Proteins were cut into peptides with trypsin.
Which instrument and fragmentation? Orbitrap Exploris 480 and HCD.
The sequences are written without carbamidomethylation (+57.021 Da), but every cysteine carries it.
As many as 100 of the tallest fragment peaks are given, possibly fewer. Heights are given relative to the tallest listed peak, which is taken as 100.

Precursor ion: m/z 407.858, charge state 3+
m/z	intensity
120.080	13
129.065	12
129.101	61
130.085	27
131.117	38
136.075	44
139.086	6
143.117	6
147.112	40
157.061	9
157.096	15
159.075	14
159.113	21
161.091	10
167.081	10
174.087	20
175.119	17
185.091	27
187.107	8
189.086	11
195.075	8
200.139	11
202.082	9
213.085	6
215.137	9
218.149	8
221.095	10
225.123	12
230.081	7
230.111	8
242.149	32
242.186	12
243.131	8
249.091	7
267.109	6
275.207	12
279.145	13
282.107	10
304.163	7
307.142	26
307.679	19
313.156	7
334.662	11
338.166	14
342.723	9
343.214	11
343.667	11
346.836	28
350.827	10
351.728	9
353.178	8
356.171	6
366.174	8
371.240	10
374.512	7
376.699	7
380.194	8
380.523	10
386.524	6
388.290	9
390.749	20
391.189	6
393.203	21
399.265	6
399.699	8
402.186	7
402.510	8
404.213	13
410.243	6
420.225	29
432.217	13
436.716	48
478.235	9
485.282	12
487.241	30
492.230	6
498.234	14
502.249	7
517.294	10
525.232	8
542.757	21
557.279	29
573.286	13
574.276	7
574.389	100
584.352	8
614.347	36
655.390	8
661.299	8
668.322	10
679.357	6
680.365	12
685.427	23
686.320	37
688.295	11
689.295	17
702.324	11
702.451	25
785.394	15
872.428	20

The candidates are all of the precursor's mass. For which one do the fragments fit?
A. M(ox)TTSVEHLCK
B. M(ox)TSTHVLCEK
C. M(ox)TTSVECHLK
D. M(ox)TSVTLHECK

Which one? A, M(ox)TTSVEHLCK. Ion matches (b and y): 13 for A, 5 for B, 11 for C and 6 for D.

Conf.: 99%
Peak labels:
y1: 147.112
y2: 307.142
y3: 420.225
y4: 557.279
y4 2+: 279.145
y5: 686.320
y5 2+: 343.667
y6: 785.394
y6 2+: 393.203
y7: 872.428
y7 2+: 436.716
y8 2+: 487.241
b2: 249.091
y1-H2O: 129.101
y1-NH3: 130.085
y5-H2O: 668.322
y5-H2O 2+: 334.662
y8-H2O 2+: 478.235
b2-CH4SO: 185.091
a2: 221.095
precursor-CH4SO 3+: 386.524
precursor-NH3 3+: 402.186
internal-VEH: 366.174
internal-EHL: 380.194